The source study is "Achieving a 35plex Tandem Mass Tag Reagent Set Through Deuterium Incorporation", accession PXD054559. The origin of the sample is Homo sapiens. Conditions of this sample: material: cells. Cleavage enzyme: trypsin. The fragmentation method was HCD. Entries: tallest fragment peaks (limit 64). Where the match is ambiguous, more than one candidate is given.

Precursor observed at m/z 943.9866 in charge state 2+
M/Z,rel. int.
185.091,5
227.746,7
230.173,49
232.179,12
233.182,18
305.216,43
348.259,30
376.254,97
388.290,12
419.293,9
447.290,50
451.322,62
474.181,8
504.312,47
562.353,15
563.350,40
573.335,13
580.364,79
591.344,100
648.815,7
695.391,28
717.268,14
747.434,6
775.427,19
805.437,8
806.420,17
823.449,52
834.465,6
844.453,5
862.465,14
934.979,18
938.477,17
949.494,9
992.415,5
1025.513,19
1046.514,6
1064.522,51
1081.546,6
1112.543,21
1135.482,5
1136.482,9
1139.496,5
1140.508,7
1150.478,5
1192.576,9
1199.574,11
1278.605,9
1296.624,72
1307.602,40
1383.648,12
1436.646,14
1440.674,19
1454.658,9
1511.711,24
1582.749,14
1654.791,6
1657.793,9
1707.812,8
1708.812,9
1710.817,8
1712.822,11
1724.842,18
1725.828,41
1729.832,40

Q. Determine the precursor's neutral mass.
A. 1885.959 Da, where the mass equals 2 times (m/z − 1.00728).

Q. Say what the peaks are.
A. y1 +K(+304.21) = 451.322, y2 +E = 580.364, y3 +D = 695.391, y4 +Q = 823.449, y5 +D = 938.477, y6 +S = 1025.513, y7 +S = 1112.543, y8 +S = 1199.574, y9 +P = 1296.624, y9²⁺ = 648.815, y10 +S = 1383.648, y11 +G = 1440.674, y12 +A = 1511.711, b1 +(+304.21)-A = 376.254, b2 +A = 447.290, b3 +G = 504.312, b4 +S = 591.344, b6 +PS = 775.427, b7 +S = 862.465, b8 +S = 949.494, b9 +D = 1064.522, b10 +Q = 1192.576, b11 +D = 1307.602, b12 +E = 1436.646, y2-H2O = 562.353, y4-H2O = 805.437, y4-NH3 = 806.420, y9-H2O = 1278.605, b4-H2O = 573.335, b7-H2O = 844.453, b9-H2O = 1046.514, a1 = 348.259, a2 = 419.293, a4 = 563.350, a6 = 747.434, a7 = 834.465, parent-H2O²⁺ = 934.979, internal SP = 185.091, internal PSSSD = 474.181, cleaved tag = 305.216

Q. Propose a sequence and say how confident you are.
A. (+304.21)-AAGSPSSSDQDEK(+304.21) - confident

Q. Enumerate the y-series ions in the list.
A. y1, y2, y3, y4, y5, y6, y7, y8, y9, y10, y11 and y12.

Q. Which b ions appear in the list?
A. b1, b2, b3, b4, b6, b7, b8, b9, b10, b11 and b12.